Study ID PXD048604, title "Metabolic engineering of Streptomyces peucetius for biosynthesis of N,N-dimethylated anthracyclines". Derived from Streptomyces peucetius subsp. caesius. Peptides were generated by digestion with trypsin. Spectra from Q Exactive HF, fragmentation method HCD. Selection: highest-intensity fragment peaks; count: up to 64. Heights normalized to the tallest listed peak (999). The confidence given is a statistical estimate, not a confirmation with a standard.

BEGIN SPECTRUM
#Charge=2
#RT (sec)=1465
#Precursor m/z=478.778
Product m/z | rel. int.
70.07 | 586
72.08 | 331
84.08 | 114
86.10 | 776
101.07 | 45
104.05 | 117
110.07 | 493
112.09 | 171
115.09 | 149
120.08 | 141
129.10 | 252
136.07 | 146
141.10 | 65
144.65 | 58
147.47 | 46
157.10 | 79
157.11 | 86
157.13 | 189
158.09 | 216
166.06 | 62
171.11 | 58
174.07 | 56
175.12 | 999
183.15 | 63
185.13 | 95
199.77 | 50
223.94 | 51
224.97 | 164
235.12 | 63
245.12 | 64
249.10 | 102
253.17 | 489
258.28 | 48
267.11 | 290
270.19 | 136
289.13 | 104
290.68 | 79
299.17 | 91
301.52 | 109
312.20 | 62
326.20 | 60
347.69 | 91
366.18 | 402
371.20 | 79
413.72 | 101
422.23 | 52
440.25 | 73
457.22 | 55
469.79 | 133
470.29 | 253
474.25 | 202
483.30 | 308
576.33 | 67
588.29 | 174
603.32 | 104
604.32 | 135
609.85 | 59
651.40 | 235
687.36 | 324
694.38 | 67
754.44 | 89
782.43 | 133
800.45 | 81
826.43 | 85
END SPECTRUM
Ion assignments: y(1) (175.12), y(4) (474.25), y(5) (588.29), y(6) (687.36), y(7)(2+) (422.23), b(2) (270.19), b(4) (483.30), b(5)(2+) (290.68), b(6) (651.40), b(6)(2+) (326.20), b(7) (782.43), y(1)-H2O (157.11), y(1)-NH3 (158.09), y(2)-NH3 (289.13), y(4)-NH3 (457.22), y(7)-NH3 (826.43), y(7)-NH3(2+) (413.72), b(2)-NH3 (253.17), a(7) (754.44), Imm-P (70.07), Imm-V (72.08), Imm-L/I (86.10), Imm-M (104.05), Imm-R-NH3 (112.09)
Sequences that fit:
1. LRVNPAMR | 0.99
Molecular formula: C40H73N15O10S
Theoretical neutral mass: 955.5386 Da
Backbone bonds with an ion: 7 of 7
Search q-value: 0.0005
From protein: Delta-aminolevulinic acid dehydratase (hemB, A0ABY6I9H6)
Species: Streptomyces peucetius
Precursor neutral mass: 955.541 Da